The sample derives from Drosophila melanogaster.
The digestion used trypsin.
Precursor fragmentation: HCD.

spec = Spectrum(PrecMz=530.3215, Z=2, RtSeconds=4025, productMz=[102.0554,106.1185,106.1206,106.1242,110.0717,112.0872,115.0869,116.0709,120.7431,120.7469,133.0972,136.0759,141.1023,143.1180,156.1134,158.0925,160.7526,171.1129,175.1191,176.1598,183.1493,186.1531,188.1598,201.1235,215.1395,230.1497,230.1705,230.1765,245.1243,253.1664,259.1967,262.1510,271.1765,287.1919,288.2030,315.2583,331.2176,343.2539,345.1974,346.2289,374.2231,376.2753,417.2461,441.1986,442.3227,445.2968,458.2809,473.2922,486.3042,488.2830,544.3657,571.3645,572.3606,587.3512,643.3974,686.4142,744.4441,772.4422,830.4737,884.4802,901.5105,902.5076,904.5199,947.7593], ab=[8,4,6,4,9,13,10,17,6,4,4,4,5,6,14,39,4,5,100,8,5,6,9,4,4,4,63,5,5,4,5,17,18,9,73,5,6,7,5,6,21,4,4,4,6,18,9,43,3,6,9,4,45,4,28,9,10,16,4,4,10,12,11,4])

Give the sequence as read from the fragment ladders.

Precursor (2+) at m/z 530.3215: neutral mass 1058.628 Da.

y ions, from the C-terminus, starting at water plus a proton (19.018):
y1 175.1191: +156.1013 = R
y2 288.2030: +113.0839 = L/I
y3 417.2461: +129.0431 = E
y4 488.2830: +71.0369 = A
y5 587.3512: +99.0682 = V
y6 686.4142: +99.0630 = V
Last y ion to whole peptide (MH+): 373.22 = possibly G + S, after taking off the terminal +229.16 (order not shown)

b-ion series, N-terminus onward, starting at 1.007 (a proton):
b1 287.1919: +286.1846 = G with the terminal +229.16
b2 374.2231: +87.0312 = S
b3 473.2922: +99.0691 = V
b4 572.3606: +99.0684 = V
b5 643.3974: +71.0368 = A
b6 772.4422: +129.0448 = E
Remaining mass between the last b ion and MH+ - H2O: 269.18 = possibly L/I + R (order not shown)

The spectrum is assigned to [TMT6plex]-GSVVAELR, calculated mass 1058.629 Da. Note that the steps do not separate L from I.

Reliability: high
Fragment ions:
ion	m/z
y1	175.1191
y2	288.2030
y3	417.2461
y4	488.2830
y5	587.3512
y6	686.4142
b1	287.1919
b2	374.2231
b3	473.2922
b4	572.3606
b5	643.3974
b6	772.4422
y1-NH3	158.0925
y2-NH3	271.1765
a1	259.1967
a2	346.2289
a3	445.2968
a4	544.3657
a6	744.4441
internal VA-CO	143.1180
internal VA	171.1129
imm E	102.0554
imm R-NH3	112.0872
cleaved tag	230.1705